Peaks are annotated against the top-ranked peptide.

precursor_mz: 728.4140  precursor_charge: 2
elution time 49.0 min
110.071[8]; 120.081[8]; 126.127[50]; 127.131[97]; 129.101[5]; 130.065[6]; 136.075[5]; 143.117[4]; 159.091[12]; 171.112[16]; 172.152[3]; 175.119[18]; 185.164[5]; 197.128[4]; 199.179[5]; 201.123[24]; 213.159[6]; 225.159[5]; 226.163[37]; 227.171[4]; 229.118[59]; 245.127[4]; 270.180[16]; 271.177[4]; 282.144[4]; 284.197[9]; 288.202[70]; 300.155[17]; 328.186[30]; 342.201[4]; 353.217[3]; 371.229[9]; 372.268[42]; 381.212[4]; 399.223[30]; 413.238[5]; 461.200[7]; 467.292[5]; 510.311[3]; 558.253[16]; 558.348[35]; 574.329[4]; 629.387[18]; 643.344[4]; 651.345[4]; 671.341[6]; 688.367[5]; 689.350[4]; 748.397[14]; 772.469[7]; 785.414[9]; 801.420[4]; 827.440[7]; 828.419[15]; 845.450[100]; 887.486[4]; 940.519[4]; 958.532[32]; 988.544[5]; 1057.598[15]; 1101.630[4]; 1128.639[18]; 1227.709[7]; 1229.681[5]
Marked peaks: 175.119: y1; 288.202: y2; 651.345: y5; 748.397: y6; 845.450: y7; 958.532: y8; 1057.598: y9; 1128.639: y10; 1227.709: y11; 229.118: b2; 328.186: b3; 399.223: b4; 271.177: y2-NH3; 827.440: y7-H2O; 828.419: y7-NH3; 940.519: y8-H2O; 381.212: b4-H2O; 201.123: a2; 371.229: a4; 143.117: internal VA-CO; 171.112: internal VA; 185.164: internal VL-CO; 213.159: internal VL; 245.127: internal PF; 270.180: internal VAV; 282.144: internal EVA-H2O; 284.197: internal AVL; 300.155: internal EVA; 461.200: internal PFTD; 558.253: internal PPFTD; 671.341: internal PPFTDI; 120.081: imm. F
Possible peptides:
#1 VEVAVLPPFTDIR (0.99)
PTMs: none; Elemental formula: C68H110N16O19; Theoretical neutral mass: 1454.8133 Da; Intensity explained: 59%; Protein match: Triosephosphate isomerase (tpiA, A0AA45L4V1); Neutral mass: 1454.813 Da; Order not fixed by the main ion series: V1-E2, F9-D11

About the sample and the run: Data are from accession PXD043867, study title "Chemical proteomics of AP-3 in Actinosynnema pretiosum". Organism(s): Actinosynnema pretiosum. The sample was digested using trypsin. The instrument was Orbitrap Fusion Lumos, and the fragmentation method was HCD.